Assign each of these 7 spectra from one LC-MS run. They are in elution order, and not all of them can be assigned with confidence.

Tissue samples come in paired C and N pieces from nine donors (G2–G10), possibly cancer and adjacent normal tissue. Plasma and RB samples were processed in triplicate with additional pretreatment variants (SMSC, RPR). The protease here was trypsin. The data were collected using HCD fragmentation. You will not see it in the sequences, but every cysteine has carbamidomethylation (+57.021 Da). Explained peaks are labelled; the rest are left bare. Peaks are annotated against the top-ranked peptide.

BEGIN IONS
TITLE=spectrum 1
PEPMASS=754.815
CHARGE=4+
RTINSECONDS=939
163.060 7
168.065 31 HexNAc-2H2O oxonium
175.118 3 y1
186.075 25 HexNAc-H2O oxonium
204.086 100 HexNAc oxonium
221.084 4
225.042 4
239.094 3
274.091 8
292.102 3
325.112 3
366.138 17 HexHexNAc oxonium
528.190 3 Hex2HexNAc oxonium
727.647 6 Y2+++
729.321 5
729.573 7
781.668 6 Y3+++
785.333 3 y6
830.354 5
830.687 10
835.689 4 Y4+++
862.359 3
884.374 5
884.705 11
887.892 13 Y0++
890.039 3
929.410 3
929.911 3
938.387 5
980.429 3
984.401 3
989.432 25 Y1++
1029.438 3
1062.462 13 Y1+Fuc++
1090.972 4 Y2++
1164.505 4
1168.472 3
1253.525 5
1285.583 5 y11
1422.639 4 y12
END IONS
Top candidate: NHTHGACLVECPSHR carrying about 1241 Da of N-glycan of unsettled composition
Certainty: 90%

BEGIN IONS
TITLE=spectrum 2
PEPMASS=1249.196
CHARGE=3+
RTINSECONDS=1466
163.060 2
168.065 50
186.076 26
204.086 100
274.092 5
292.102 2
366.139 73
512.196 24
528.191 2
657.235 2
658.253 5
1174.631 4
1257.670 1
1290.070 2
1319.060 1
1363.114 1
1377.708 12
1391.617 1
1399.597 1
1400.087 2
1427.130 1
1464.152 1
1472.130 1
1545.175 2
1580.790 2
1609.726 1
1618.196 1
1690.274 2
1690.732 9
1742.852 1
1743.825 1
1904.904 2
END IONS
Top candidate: unknown

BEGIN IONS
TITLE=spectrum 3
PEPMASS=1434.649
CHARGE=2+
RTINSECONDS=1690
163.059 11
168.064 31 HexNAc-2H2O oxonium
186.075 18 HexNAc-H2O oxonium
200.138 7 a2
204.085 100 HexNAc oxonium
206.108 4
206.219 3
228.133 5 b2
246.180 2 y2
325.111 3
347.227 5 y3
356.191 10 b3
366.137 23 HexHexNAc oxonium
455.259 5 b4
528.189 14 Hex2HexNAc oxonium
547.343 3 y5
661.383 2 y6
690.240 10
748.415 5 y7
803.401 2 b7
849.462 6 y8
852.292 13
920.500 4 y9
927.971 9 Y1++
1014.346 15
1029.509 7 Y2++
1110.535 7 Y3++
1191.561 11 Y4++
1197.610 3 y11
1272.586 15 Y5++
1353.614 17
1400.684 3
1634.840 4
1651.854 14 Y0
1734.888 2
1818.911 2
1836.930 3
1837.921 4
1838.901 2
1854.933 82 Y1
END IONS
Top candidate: NLQVYN[Glycan:HexNAc2Hex5]ATSNSLTVK
Certainty: 90%
Modified residues: an N-glycan of composition HexNAc2Hex5 on N6 | Molecular formula: C117H194N22O60 | Explained intensity: 80% | Bonds covered: 10 of 14 | Order not fixed by the main ion series: N1-L2, Y5-N6, S11-L12, V14-K15

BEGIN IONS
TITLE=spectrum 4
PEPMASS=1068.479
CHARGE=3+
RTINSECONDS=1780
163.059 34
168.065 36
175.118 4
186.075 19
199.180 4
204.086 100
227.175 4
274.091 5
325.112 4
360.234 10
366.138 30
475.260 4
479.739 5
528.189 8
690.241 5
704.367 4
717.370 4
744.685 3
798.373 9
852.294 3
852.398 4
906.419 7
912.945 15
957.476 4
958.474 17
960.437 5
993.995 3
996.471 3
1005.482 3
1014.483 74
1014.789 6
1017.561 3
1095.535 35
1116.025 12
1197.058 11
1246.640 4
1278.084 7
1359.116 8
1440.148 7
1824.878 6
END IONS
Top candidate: no peptide assigned

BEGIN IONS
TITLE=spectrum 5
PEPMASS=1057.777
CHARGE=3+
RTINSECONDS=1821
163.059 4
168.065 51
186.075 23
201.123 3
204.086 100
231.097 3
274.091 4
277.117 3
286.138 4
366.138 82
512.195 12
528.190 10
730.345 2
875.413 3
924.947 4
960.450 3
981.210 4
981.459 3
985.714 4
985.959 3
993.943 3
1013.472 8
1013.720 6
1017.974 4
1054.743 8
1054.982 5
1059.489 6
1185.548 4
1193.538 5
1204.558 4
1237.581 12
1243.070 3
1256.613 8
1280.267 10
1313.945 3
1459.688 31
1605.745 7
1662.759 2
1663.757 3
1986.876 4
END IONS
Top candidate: not identified

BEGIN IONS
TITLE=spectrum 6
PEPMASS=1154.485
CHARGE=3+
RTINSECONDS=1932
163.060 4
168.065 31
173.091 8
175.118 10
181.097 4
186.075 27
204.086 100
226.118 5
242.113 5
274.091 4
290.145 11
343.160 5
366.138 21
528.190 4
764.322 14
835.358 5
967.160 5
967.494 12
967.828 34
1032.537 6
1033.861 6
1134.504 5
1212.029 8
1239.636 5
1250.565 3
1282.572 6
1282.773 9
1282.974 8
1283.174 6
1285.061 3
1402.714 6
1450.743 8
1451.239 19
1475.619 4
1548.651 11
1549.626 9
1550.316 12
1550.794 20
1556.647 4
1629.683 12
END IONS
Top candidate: no peptide assigned

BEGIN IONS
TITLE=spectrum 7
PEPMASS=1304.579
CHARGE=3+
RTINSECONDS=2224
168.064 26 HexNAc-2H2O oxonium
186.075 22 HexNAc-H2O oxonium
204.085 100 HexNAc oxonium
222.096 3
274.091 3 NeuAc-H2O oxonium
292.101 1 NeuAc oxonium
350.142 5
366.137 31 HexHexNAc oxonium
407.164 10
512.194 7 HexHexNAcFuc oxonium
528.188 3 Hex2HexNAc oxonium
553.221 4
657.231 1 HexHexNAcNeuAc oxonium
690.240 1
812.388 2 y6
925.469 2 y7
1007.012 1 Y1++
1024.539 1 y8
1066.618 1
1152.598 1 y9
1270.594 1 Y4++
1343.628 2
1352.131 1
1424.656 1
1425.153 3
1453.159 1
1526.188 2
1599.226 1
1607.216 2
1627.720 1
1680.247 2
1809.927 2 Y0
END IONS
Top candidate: LN[Glycan:HexNAc5Hex4Fuc1NeuAc1]DTTLQVLNTWYTK picked at isotope +1
Certainty: 90%
Modified residues: an N-glycan of composition HexNAc5Hex4Fuc1NeuAc1 on N2 | Molecular formula: C163H260N26O83 | Explained intensity: 84% | Bonds covered: 4 of 14 | Order not fixed by the main ion series: L1-L6, N10-K15